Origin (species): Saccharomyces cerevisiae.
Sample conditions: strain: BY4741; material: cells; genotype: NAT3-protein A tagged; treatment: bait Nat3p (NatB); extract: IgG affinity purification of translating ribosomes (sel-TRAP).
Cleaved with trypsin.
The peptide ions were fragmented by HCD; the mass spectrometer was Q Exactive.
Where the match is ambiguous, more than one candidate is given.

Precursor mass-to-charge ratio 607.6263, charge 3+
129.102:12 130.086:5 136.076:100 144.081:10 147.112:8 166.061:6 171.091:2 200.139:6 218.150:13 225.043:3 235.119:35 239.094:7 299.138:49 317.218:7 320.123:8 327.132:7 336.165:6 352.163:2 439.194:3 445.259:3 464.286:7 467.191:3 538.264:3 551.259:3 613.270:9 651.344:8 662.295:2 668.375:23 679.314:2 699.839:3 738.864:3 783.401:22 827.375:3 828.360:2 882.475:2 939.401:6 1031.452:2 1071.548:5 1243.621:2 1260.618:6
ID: YYPHTYNVDGFFVAK
How sure: confident
Next best: none in contention
Modified residues: none; Molecular formula: C89H117N19O23; Intensity explained: 86%; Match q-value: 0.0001; Protein: 25S rRNA (cytosine(2870)-C(5))-methyltransferase (NOP2, P40991); Residues: 531-545; Precursor neutral mass: 1819.857 Da; Residues whose order the peaks leave open: P3-H4, Y6-N7, G10-F11
What each peak is: 136.076 is imm(Y) | 299.138 is a2 | 235.119 is PH internal | 668.375 is y6 | 783.401 is y7 | 218.150 is y2 | 129.102 is y1-18 | 613.270 is PHTYN internal | 147.112 is y1 | 651.344 is y6-17 | 320.123 is DGF internal | 317.218 is y3 | 464.286 is y4 | 327.132 is b2 | 939.401 is b7 | 1260.618 is y11 | 336.165 is PHT internal | 200.139 is y2-18 | 130.086 is y1-17 | 738.864 is y13-18^2+ | 467.191 is DGFF internal | 882.475 is y8 | 352.163 is GFF internal | 1243.621 is y11-17 | 662.295 is b5